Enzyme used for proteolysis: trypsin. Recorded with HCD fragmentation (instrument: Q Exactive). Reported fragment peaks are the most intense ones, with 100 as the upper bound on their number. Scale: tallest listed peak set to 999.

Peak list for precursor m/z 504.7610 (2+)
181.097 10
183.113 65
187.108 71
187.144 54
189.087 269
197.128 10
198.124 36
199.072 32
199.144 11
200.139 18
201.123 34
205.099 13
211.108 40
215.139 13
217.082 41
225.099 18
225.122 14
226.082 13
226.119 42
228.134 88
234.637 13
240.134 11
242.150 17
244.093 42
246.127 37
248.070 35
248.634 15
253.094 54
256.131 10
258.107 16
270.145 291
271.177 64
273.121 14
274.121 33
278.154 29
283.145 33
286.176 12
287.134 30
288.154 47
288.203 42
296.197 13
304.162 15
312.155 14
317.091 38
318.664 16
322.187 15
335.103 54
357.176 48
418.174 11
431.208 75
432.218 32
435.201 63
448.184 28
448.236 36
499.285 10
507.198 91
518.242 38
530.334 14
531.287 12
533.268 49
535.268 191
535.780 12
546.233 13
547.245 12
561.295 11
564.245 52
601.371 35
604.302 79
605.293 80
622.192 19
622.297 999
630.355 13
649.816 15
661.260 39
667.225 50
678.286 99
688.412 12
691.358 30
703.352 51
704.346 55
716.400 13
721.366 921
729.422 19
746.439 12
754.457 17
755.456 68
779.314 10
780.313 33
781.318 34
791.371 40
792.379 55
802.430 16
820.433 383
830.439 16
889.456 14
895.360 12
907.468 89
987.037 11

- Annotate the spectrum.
  187.108 [internal SV], 189.087 [b2+], 199.144 [internal VV], 246.127 [internal C[Carbamidomethyl]L-CO], 248.070 [internal SC[Carbamidomethyl]], 270.145 [b3-H2O+], 271.177 [y2-NH3+], 274.121 [internal C[Carbamidomethyl]L], 286.176 [internal SVV], 288.154 [b3+], 288.203 [y2+], 317.091 [internal SSC[Carbamidomethyl]-H2O], 335.103 [internal SSC[Carbamidomethyl]], 431.208 [y3-NH3+], 448.184 [internal SSC[Carbamidomethyl]L], 448.236 [y3+], 518.242 [y4-NH3+], 535.268 [y4+], 622.297 [y5+], 703.352 [y6-H2O+], 704.346 [y6-NH3+], 721.366 [y6+], 802.430 [y7-H2O+], 820.433 [y7+], 889.456 [y8-H2O+], 907.468 [y8+]

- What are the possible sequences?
  TSVVSSC[Carbamidomethyl]LR
ID confidence: 99%

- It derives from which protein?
  Uncharacterized protein (LMXM_08_29_2560, E9ALG8), residues 413 to 421.

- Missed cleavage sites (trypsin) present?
  None present.